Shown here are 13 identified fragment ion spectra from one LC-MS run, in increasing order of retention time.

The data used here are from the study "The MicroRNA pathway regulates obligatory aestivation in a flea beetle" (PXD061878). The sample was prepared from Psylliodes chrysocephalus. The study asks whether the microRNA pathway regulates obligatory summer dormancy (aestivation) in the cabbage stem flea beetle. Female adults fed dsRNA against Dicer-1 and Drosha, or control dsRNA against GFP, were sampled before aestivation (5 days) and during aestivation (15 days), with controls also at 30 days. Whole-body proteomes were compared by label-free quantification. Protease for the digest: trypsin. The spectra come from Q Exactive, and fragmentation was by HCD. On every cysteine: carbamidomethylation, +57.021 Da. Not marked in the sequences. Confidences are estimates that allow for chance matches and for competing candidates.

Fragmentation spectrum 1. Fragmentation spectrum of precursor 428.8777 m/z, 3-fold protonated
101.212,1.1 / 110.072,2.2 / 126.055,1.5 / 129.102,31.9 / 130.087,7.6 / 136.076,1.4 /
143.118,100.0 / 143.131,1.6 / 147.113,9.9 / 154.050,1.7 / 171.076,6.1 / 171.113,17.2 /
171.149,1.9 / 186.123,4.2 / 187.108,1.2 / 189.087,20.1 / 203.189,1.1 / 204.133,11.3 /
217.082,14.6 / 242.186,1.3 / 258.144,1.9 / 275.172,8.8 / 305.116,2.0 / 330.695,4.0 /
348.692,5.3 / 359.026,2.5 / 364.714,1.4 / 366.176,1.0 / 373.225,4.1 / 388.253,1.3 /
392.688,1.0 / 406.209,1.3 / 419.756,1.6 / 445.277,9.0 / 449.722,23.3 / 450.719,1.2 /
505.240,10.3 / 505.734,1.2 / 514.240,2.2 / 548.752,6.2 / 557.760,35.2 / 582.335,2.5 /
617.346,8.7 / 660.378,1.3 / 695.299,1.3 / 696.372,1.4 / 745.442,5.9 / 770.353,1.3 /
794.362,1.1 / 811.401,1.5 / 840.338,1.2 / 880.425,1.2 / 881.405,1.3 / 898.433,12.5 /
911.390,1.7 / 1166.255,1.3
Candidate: GISESDNHGLAGK
Posterior probability: 99%
Runners-up: none in contention
Fragment assignments: [(147.113, "y1 +K"), (204.133, "y2 +G"), (275.172, "y3 +A"), (388.253, "y4 +L"), (445.277, "y5 +G"), (582.335, "y6 +H"), (696.372, "y7 +N"), (348.692, "y7++"), (811.401, "y8 +D"), (406.209, "y8++"), (898.433, "y9 +S"), (449.722, "y9++"), (514.240, "y10++ +E"), (557.760, "y11++ +S"), (171.113, "b2 +GI"), (258.144, "b3 +S"), (840.338, "b8"), (505.734, "b10++ +GL"), (129.102, "y1-H2O"), (130.087, "y1-NH3"), (186.123, "y2-H2O"), (187.108, "y2-NH3"), (880.425, "y9-H2O"), (881.405, "y9-NH3"), (505.240, "y10-H2O++"), (548.752, "y11-H2O++"), (143.118, "a2"), (189.087, "internal SE-CO"), (217.082, "internal SE"), (110.072, "H immonium")]

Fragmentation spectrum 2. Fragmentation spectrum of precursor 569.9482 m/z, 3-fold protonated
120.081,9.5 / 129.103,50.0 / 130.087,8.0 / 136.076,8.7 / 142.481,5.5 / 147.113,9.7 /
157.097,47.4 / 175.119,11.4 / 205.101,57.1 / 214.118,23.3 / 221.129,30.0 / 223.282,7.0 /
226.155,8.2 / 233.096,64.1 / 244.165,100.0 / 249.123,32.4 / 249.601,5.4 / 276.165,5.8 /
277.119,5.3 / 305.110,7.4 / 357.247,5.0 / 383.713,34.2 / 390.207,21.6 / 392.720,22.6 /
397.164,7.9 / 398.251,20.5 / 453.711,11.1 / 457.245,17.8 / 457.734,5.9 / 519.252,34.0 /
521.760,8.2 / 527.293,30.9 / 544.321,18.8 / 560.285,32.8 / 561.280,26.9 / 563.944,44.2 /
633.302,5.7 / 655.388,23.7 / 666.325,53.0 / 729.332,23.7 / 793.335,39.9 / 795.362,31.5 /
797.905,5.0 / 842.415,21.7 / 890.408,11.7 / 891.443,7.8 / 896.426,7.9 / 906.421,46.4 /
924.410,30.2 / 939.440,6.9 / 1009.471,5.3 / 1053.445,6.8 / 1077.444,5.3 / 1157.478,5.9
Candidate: RIQEKEEEFENTR
Posterior probability: 99%
Runners-up: none in contention
Fragment assignments: [(175.119, "y1 +R"), (276.165, "y2 +T"), (390.207, "y3 +N"), (519.252, "y4 +E"), (666.325, "y5 +F"), (795.362, "y6 +E"), (924.410, "y7 +E"), (1053.445, "y8 +E"), (398.251, "b3 +RIQ"), (527.293, "b4 +E"), (655.388, "b5 +K"), (392.720, "b6++ +E"), (457.245, "b7++ +E"), (521.760, "b8++ +E"), (383.713, "b6-H2O++"), (563.944, "p-H2O+++"), (120.081, "F immonium")]

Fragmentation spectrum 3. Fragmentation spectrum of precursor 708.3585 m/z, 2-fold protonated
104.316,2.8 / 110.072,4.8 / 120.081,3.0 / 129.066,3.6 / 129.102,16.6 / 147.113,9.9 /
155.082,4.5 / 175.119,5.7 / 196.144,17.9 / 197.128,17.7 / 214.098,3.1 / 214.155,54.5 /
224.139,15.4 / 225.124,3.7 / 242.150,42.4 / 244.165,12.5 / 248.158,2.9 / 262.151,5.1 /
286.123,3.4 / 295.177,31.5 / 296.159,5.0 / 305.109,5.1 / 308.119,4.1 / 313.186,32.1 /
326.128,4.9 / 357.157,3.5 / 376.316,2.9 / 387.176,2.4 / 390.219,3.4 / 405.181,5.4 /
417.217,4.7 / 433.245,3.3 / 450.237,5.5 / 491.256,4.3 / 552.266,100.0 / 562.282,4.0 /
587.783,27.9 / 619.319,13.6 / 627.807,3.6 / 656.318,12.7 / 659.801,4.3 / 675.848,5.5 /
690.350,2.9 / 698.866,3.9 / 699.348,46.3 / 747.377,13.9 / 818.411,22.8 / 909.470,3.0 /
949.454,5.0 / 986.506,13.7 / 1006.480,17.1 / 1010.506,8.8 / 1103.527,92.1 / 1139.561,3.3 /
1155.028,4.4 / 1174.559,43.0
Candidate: QIAPGMAQQTQSR
Posterior probability: 99%
Runners-up: none in contention
Fragment assignments: [(175.119, "y1 +R"), (262.151, "y2 +S"), (491.256, "y4 +TQ"), (619.319, "y5 +Q"), (747.377, "y6 +Q"), (818.411, "y7 +A"), (949.454, "y8 +M"), (1006.480, "y9 +G"), (1103.527, "y10 +P"), (552.266, "y10++"), (1174.559, "y11 +A"), (587.783, "y11++"), (242.150, "b2 +QI"), (313.186, "b3 +A"), (224.139, "b2-H2O"), (225.124, "b2-NH3"), (295.177, "b3-H2O"), (296.159, "b3-NH3"), (450.237, "b5-NH3"), (214.155, "a2"), (699.348, "p-H2O++"), (155.082, "internal PG"), (286.123, "internal PGM"), (357.157, "internal APGM")]

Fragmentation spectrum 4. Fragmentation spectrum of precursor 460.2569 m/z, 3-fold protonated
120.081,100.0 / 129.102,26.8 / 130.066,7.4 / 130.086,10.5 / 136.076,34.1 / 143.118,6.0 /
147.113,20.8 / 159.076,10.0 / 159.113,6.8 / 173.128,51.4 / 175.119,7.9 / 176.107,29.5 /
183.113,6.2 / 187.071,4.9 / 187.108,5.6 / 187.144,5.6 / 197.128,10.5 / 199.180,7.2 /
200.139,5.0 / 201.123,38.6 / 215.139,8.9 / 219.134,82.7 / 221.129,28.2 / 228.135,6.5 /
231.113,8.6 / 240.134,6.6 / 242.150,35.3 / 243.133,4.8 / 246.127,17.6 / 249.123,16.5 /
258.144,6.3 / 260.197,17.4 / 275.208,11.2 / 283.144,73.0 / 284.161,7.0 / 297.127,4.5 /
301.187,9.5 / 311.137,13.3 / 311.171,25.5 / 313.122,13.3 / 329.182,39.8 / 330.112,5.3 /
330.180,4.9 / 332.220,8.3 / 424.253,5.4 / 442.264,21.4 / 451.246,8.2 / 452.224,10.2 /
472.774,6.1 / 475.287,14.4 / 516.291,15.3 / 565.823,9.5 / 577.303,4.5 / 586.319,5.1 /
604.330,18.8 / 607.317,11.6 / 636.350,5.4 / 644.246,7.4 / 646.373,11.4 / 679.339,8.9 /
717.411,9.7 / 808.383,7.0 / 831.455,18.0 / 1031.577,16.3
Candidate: FTVSINIEAEKK
Posterior probability: 99%
Runners-up: none in contention
Fragment assignments: [(147.113, "y1 +K"), (275.208, "y2 +K"), (475.287, "y4 +AE"), (604.330, "y5 +E"), (717.411, "y6 +I"), (831.455, "y7 +N"), (472.774, "y8++ +I"), (1031.577, "y9 +S"), (516.291, "y9++"), (565.823, "y10++ +V"), (249.123, "b2 +FT"), (129.102, "y1-H2O"), (130.086, "y1-NH3"), (586.319, "y5-H2O"), (231.113, "b2-H2O"), (330.180, "b3-H2O"), (221.129, "a2"), (311.171, "internal AEK-H2O"), (329.182, "internal AEK"), (120.081, "F immonium")]

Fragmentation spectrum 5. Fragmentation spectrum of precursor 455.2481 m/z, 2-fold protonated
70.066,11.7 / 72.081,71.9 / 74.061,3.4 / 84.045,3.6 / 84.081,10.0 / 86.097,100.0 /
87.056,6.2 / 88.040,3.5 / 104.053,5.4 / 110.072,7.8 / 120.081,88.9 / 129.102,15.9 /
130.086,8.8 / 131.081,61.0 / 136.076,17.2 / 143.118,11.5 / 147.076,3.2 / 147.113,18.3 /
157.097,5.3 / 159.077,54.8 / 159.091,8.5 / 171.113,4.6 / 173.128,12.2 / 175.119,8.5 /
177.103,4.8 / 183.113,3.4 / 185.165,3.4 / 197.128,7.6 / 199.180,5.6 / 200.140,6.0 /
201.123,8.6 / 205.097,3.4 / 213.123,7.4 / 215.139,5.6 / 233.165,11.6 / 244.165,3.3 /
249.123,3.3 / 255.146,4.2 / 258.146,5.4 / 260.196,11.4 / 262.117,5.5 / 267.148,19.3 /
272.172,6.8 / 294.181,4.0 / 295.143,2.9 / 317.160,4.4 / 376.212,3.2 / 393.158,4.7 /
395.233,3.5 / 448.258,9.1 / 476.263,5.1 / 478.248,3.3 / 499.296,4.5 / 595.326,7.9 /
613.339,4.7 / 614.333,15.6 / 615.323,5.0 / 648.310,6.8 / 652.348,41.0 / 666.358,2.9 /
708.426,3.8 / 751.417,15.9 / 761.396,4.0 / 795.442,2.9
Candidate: SAVGFGMLK
Posterior probability: 99%
Runners-up: none in contention
Fragment assignments: [(147.113, "y1 +K"), (260.196, "y2 +L"), (448.258, "y4 +GM"), (595.326, "y5 +F"), (652.348, "y6 +G"), (751.417, "y7 +V"), (376.212, "y7++"), (159.077, "b2 +SA"), (258.146, "b3 +V"), (129.102, "y1-H2O"), (130.086, "y1-NH3"), (131.081, "a2"), (143.118, "internal AV-CO"), (157.097, "internal VG"), (171.113, "internal AV"), (177.103, "internal GF-CO"), (205.097, "internal GF"), (262.117, "internal GFG"), (393.158, "internal GFGM"), (72.081, "V immonium"), (84.081, "K-NH3 immonium"), (86.097, "L/I immonium"), (104.053, "M immonium"), (120.081, "F immonium")]

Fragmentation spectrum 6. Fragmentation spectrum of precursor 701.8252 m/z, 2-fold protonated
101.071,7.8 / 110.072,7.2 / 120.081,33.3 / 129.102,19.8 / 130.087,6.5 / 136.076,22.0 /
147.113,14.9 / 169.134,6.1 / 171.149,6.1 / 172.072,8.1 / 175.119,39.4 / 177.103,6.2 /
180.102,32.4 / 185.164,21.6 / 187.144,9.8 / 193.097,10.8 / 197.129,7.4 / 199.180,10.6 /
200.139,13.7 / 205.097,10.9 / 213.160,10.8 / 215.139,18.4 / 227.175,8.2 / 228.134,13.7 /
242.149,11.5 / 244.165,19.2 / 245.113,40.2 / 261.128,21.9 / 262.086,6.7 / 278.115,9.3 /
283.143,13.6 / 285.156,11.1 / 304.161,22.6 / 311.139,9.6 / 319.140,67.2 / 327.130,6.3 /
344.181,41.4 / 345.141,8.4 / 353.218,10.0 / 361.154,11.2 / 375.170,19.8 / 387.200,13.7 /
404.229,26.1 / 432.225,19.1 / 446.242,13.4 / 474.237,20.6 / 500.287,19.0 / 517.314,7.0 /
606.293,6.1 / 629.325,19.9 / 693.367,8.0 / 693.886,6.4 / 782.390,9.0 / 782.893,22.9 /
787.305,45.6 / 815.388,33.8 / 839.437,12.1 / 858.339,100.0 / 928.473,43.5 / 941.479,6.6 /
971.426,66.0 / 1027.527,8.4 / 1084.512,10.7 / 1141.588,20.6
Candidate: FGNLLASCSYDR
Posterior probability: 99%
Runners-up: none in contention
Fragment assignments: [(175.119, "y1 +R"), (787.305, "y6"), (858.339, "y7 +A"), (971.426, "y8 +L"), (1084.512, "y9 +L"), (205.097, "b2 +FG"), (319.140, "b3 +N"), (432.225, "b4 +L"), (177.103, "a2"), (404.229, "a4"), (285.156, "internal GNL"), (120.081, "F immonium"), (136.076, "Y immonium")]

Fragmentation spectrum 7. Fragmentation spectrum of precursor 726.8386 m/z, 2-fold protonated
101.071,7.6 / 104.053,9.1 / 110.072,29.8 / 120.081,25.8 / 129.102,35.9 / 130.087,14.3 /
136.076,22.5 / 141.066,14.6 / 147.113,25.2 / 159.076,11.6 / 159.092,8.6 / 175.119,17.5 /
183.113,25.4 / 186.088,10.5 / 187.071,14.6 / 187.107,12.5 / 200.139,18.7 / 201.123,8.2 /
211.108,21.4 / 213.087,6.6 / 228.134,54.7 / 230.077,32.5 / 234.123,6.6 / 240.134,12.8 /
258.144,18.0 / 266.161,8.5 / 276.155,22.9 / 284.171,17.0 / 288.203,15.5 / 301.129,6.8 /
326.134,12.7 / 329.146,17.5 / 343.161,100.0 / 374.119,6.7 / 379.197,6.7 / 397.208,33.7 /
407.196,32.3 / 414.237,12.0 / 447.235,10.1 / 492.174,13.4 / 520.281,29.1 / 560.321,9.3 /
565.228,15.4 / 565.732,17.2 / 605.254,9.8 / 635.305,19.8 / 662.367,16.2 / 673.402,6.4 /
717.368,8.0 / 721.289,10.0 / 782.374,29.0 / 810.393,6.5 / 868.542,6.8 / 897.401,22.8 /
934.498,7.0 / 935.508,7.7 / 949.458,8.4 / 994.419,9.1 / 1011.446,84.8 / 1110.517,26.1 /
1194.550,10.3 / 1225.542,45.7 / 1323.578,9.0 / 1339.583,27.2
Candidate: INDVNDFDLMEK
Posterior probability: 99%
Runners-up: none in contention
Fragment assignments: [(147.113, "y1 +K"), (276.155, "y2 +E"), (407.196, "y3 +M"), (520.281, "y4 +L"), (635.305, "y5 +D"), (782.374, "y6 +F"), (897.401, "y7 +D"), (1011.446, "y8 +N"), (1110.517, "y9 +V"), (1225.542, "y10 +D"), (1339.583, "y11 +N"), (228.134, "b2 +IN"), (343.161, "b3 +D"), (129.102, "y1-H2O"), (130.087, "y1-NH3"), (258.144, "y2-H2O"), (994.419, "y8-NH3"), (211.108, "b2-NH3"), (326.134, "b3-NH3"), (200.139, "a2"), (230.077, "internal ND"), (329.146, "internal NDV"), (492.174, "internal NDFD"), (104.053, "M immonium"), (120.081, "F immonium")]

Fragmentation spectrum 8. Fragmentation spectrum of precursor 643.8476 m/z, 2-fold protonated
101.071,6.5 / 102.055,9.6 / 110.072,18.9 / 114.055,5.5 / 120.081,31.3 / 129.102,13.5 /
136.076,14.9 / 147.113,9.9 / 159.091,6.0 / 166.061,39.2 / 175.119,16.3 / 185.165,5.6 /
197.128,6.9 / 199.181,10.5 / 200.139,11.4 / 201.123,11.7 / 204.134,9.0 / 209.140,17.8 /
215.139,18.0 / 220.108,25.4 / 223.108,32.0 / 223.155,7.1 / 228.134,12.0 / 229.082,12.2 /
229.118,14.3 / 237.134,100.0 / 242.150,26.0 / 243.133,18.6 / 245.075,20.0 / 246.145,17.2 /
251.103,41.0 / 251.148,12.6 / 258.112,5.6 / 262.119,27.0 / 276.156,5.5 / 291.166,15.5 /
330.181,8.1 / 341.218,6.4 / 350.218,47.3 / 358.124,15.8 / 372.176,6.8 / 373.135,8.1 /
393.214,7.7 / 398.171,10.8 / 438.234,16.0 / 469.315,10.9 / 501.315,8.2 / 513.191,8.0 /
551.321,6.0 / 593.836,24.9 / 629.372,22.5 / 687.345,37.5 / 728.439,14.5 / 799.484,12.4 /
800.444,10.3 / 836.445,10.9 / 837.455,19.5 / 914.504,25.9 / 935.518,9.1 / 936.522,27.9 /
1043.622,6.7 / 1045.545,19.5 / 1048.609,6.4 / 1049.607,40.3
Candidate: GAIMDAVQAAALR
Posterior probability: 90%
Runners-up: none in contention
Fragment assignments: [(175.119, "y1 +R"), (501.315, "y5"), (629.372, "y6 +Q"), (728.439, "y7 +V"), (799.484, "y8 +A"), (914.504, "y9 +D"), (1045.545, "y10 +M"), (242.150, "b3 +GAI"), (101.071, "a2")]
Probably mixed in: VHLVGIDIFSGK (2+, m/z 642.87): y1 147.113, y2 204.134, b2 237.134, y3 291.166, b3 350.218, y4 438.234, y5 551.321, y8 836.445, y9 935.518, y10 1048.609

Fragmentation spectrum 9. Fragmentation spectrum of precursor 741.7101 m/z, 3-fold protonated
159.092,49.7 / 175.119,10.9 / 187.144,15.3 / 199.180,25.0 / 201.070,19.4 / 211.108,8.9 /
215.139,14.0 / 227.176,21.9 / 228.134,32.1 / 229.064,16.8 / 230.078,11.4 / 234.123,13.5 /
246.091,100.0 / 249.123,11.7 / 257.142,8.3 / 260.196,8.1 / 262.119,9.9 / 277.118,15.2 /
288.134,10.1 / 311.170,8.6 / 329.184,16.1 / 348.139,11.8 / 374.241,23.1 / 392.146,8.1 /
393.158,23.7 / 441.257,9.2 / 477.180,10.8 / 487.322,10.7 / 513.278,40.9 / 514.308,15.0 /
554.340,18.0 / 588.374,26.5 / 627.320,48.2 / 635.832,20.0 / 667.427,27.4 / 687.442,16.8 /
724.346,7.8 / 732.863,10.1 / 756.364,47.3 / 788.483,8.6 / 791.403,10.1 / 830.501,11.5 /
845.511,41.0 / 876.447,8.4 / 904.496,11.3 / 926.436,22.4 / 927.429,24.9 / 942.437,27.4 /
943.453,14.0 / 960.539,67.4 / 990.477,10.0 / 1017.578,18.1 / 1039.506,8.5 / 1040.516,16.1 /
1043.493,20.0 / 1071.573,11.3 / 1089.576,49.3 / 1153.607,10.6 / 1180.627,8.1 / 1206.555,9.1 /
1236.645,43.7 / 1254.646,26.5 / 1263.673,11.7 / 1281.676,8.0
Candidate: LLEPNHSILYTWENPSGPR
Posterior probability: 99%
Runners-up: none in contention
Fragment assignments: [(175.119, "y1 +R"), (513.278, "y5"), (257.142, "y5++"), (627.320, "y6 +N"), (756.364, "y7 +E"), (942.437, "y8 +W"), (1043.493, "y9 +T"), (1206.555, "y10 +Y"), (227.176, "b2 +LL"), (791.403, "b7"), (904.496, "b8 +I"), (1017.578, "b9 +L"), (1180.627, "b10 +Y"), (1281.676, "b11 +T"), (990.477, "y17-NH3++"), (1263.673, "b11-H2O"), (199.180, "a2"), (159.092, "W immonium")]

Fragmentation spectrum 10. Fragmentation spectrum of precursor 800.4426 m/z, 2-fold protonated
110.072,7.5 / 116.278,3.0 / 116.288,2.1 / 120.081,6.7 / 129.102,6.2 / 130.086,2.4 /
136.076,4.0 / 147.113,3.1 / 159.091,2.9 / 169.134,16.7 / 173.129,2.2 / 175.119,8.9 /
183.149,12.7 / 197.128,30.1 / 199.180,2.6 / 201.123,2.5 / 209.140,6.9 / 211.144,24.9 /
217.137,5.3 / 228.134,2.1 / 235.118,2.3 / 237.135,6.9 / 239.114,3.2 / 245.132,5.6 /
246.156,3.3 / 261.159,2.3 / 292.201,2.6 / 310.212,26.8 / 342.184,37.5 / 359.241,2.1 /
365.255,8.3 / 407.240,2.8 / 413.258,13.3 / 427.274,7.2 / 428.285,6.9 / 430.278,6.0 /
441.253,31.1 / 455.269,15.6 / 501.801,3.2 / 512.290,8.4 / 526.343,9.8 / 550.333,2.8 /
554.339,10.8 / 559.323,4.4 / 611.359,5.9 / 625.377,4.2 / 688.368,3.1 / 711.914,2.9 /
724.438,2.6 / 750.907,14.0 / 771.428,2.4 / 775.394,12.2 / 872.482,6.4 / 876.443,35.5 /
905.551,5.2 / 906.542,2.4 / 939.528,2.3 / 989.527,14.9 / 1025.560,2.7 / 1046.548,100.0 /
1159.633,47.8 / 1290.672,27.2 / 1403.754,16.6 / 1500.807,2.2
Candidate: VPLMIGITSEEAIAR
Posterior probability: 99%
Runners-up: none in contention
Fragment assignments: [(175.119, "y1 +R"), (246.156, "y2 +A"), (359.241, "y3 +I"), (430.278, "y4 +A"), (559.323, "y5 +E"), (688.368, "y6 +E"), (775.394, "y7 +S"), (876.443, "y8 +T"), (989.527, "y9 +I"), (1046.548, "y10 +G"), (1159.633, "y11 +I"), (1290.672, "y12 +M"), (1403.754, "y13 +L"), (1500.807, "y14 +P"), (750.907, "y14++"), (197.128, "b2 +VP"), (310.212, "b3 +L"), (441.253, "b4 +M"), (554.339, "b5 +I"), (611.359, "b6 +G"), (724.438, "b7 +I"), (292.201, "b3-H2O"), (169.134, "a2"), (413.258, "a4"), (526.343, "a5"), (183.149, "internal PL-CO"), (211.144, "internal PL"), (217.137, "internal LM-CO"), (245.132, "internal LM"), (342.184, "internal PLM"), (455.269, "internal PLMI"), (512.290, "internal PLMIG"), (625.377, "internal PLMIGI")]

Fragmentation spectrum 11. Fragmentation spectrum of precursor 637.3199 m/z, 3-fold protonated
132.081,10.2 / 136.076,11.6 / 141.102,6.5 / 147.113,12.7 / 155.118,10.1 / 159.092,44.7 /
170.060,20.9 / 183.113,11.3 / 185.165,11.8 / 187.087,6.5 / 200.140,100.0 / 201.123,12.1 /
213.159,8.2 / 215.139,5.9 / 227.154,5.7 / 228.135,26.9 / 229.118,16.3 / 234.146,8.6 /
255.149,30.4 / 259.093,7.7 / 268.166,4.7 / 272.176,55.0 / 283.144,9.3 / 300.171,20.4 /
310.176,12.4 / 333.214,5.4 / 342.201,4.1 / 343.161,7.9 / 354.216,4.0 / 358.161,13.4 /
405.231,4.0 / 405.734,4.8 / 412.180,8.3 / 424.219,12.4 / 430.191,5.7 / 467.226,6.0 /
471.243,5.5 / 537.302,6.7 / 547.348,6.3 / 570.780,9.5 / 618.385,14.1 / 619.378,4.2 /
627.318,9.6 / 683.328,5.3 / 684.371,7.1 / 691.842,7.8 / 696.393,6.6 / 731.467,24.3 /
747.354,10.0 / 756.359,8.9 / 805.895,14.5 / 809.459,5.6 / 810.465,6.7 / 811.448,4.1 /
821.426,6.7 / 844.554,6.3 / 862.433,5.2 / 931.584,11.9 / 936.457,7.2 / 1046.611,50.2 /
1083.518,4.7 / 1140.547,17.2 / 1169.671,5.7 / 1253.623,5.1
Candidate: WLVEELGFDHFINYK
Posterior probability: 99%
Runners-up: none in contention
Fragment assignments: [(147.113, "y1 +K"), (310.176, "y2 +Y"), (424.219, "y3 +N"), (537.302, "y4 +I"), (684.371, "y5 +F"), (821.426, "y6 +H"), (936.457, "y7 +D"), (1083.518, "y8 +F"), (1140.547, "y9 +G"), (570.780, "y9++"), (1253.623, "y10 +L"), (627.318, "y10++"), (691.842, "y11++ +E"), (756.359, "y12++ +E"), (805.895, "y13++ +V"), (862.433, "y14++ +L"), (300.171, "b2 +WL"), (683.328, "y11-NH3++"), (747.354, "y12-H2O++"), (272.176, "a2"), (342.201, "internal LVE"), (358.161, "internal VEE"), (471.243, "internal LVEE"), (136.076, "Y immonium"), (159.092, "W immonium")]

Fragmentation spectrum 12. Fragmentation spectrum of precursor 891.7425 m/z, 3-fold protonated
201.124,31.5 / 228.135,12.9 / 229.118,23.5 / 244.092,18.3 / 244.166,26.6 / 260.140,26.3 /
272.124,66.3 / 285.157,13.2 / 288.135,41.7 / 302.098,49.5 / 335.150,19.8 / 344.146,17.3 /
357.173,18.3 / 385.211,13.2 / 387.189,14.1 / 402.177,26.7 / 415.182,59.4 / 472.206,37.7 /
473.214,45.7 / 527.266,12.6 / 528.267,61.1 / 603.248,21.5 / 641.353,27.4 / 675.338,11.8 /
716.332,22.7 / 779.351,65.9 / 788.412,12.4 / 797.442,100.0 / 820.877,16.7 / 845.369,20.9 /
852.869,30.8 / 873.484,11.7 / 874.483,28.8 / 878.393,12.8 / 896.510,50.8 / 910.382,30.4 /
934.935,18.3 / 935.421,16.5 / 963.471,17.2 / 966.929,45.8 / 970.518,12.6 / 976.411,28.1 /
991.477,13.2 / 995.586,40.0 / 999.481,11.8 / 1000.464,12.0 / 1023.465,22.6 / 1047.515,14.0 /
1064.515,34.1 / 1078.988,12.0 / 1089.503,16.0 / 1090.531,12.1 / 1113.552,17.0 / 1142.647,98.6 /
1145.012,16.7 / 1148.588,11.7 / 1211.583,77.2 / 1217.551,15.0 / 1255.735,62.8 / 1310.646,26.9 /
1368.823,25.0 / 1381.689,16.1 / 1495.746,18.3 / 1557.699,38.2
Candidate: GVDLDQLLDM[+15.9949]PNEQLMELMHCR
Posterior probability: 99%
Runners-up: none in contention
Fragment assignments: [(335.150, "y2 +CR"), (472.206, "y3 +H"), (603.248, "y4 +M"), (716.332, "y5 +L"), (845.369, "y6 +E"), (976.411, "y7 +M"), (1089.503, "y8 +L"), (1217.551, "y9 +Q"), (1557.699, "y12 +PNE"), (779.351, "y12++"), (852.869, "y13++ +M[+15.9949]"), (910.382, "y14++ +D"), (966.929, "y15++ +L"), (1023.465, "y16++ +L"), (1145.012, "y18++ +DQ"), (272.124, "b3 +GVD"), (385.211, "b4 +L"), (1078.988, "y17-NH3++"), (344.146, "internal DLD"), (357.173, "internal LDQ")]

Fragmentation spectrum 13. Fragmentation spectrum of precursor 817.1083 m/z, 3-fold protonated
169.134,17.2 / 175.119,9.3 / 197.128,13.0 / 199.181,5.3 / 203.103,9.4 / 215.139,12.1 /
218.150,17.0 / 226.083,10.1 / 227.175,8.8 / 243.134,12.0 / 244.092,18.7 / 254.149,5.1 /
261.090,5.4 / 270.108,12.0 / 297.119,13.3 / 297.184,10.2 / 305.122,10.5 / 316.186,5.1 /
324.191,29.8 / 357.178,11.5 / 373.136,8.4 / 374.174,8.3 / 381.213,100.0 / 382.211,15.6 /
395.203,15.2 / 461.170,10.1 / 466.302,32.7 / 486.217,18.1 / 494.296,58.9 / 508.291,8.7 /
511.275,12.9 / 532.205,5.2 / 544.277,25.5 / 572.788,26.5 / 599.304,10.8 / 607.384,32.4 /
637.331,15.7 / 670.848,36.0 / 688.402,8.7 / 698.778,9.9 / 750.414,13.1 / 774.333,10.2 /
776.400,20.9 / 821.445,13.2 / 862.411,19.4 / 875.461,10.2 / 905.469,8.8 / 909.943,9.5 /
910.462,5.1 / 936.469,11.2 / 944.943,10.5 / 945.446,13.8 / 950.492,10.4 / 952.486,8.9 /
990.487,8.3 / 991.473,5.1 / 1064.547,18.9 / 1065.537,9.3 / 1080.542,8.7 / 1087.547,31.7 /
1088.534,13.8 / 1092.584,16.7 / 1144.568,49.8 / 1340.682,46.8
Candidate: QIVGLILENEPVGPDVNMEAIAK
Posterior probability: 90%
Runners-up: none in contention
Fragment assignments: [(218.150, "y2 +AK"), (776.400, "y7"), (875.461, "y8 +V"), (990.487, "y9 +D"), (1087.547, "y10 +P"), (544.277, "y10++"), (1144.568, "y11 +G"), (572.788, "y11++"), (1340.682, "y13 +PV"), (670.848, "y13++"), (324.191, "b3-NH3"), (381.213, "b4-NH3"), (494.296, "b5-NH3"), (607.384, "b6-NH3"), (169.134, "internal PV-CO"), (197.128, "internal PV"), (199.181, "internal LI-CO"), (215.139, "internal LE-CO"), (226.083, "internal EN-H2O"), (227.175, "internal LI"), (243.134, "internal LE"), (244.092, "internal EN"), (254.149, "internal PVG"), (261.090, "internal ME"), (270.108, "internal GPD"), (357.178, "internal LEN"), (373.136, "internal ENE"), (486.217, "internal LENE")]